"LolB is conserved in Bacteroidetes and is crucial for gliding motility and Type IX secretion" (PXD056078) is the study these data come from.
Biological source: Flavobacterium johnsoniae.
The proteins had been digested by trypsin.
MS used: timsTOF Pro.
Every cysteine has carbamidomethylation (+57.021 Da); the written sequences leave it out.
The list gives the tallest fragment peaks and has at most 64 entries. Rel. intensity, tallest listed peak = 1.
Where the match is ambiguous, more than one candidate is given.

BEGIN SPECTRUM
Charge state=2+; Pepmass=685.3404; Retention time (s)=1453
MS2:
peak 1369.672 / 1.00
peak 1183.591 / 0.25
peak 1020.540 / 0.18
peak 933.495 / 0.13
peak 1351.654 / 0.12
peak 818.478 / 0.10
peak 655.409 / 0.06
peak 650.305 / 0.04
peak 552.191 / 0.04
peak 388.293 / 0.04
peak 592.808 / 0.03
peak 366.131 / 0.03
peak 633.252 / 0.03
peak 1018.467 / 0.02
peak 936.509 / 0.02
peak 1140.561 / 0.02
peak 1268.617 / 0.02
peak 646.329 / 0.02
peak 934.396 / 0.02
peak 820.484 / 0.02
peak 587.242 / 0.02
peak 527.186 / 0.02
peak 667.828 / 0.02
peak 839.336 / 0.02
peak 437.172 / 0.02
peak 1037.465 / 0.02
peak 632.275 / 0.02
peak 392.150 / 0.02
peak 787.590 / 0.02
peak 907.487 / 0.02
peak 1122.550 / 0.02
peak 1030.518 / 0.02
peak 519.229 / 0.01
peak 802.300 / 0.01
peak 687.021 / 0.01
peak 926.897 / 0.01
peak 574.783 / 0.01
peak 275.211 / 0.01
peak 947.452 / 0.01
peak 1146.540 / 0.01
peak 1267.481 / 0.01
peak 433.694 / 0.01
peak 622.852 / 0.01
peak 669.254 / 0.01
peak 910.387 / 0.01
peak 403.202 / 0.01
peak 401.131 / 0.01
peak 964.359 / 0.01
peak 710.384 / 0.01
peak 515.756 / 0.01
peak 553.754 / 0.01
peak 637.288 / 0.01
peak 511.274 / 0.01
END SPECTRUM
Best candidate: ADYSDYN(-17.03)AVIKK - likely, 70%; alternatively something else - unlikely, 30%
Fragment assignments: y2 = 275.211, y3 = 388.293, y6 = 655.409, y7 = 818.478, y8 = 933.495, y9 = 1020.540, y10 = 1183.591, b4 = 437.172, b5 = 552.191, b9-H2O = 964.359, precursor = 1369.672, internal-DYS = 366.131